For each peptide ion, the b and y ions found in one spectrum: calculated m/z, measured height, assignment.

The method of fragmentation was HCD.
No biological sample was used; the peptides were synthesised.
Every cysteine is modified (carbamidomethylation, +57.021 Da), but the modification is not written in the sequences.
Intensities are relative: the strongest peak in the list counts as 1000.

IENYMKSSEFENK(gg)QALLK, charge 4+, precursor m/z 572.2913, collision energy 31
147.113 / 1000 <y1>; 187.144 / 20 <y3^2>; 243.134 / 850 <b2>; 260.197 / 690 <y2>; 357.177 / 260 <b3>; 373.281 / 310 <y3>; 407.761 / 150 <y6^2>; 444.318 / 560 <y4>
464.782 / 190 <y7^2>; 520.240 / 70 <b4>; 529.304 / 60 <y8^2>; 541.745 / 60 <b9^2>; 572.377 / 800 <y5>; 589.642 / 40 <y14^3>; 602.838 / 210 <y9^2>; 643.996 / 210 <y15^3>
651.281 / 40 <b5>; 667.359 / 60 <y10^2>; 682.010 / 520 <y16^3>; 710.875 / 60 <y11^2>; 714.018 / 90 <b17^3>; 725.025 / 550 <y17^3>; 736.822 / 60 <b12^2>; 754.391 / 240 <y12^2>
814.515 / 340 <y6>; 818.439 / 290 <y13^2>; 866.408 / 60 <b7>; 883.959 / 390 <y14^2>; 928.557 / 380 <y7>; 965.491 / 210 <y15^2>; 1057.600 / 160 <y8>; 1082.482 / 120 <b9>
1204.668 / 50 <y9>; 1229.551 / 30 <b10>; 1358.593 / 70 <b11>; 1507.775 / 40 <y12>

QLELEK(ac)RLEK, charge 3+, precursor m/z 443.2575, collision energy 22
147.113 / 60 <y1>; 242.150 / 40 <b2>; 273.174 / 20 <y4^2>; 358.227 / 250 <y5^2>; 422.748 / 540 <y6^2>; 479.290 / 720 <y7^2>; 543.811 / 1000 <y8^2>; 591.330 / 30 <b9^2>
600.353 / 90 <y9^2>; 715.446 / 20 <y5>

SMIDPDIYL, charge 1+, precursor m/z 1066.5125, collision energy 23
447.191 / 90 <b4>; 620.329 / 630 <y5>; 659.271 / 210 <b6>; 735.356 / 170 <y6>; 772.355 / 1000 <b7>; 935.418 / 410 <b8>

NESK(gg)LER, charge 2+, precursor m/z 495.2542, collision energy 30
175.119 / 250 <y1>; 244.093 / 330 <b2>; 304.162 / 170 <y2>; 331.125 / 50 <b3>; 373.711 / 70 <y5^2>; 417.246 / 320 <y3>; 438.233 / 220 <y6^2>; 659.383 / 240 <y4>
746.416 / 1000 <y5>; 875.458 / 120 <y6>

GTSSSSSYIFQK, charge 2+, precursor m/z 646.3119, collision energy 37
147.113 / 270 <y1>; 159.076 / 330 <b2>; 246.108 / 30 <b3>; 275.171 / 320 <y2>; 333.140 / 10 <b4>; 422.240 / 1000 <y3>; 535.324 / 320 <y4>; 698.387 / 210 <y5>
785.419 / 240 <y6>; 872.451 / 290 <y7>; 959.483 / 270 <y8>; 1046.515 / 140 <y9>; 1133.547 / 110 <y10>

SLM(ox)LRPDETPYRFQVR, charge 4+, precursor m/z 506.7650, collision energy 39
175.119 / 673 <y1>; 201.123 / 326 <b2>; 274.187 / 61 <y2>; 322.515 / 41 <y7^3>; 402.246 / 82 <y3>; 434.743 / 41 <y6^2>; 469.905 / 82 <y11^3>; 483.269 / 326 <y7^2>
521.939 / 122 <y12^3>; 533.793 / 673 <y8^2>; 549.314 / 306 <y4>; 559.634 / 633 <y13^3>; 598.315 / 735 <y9^2>; 608.646 / 571 <y14^3>; 646.340 / 41 <y15^3>; 655.828 / 143 <y10^2>
704.354 / 1000 <y11^2>; 811.903 / 41 <b13^2>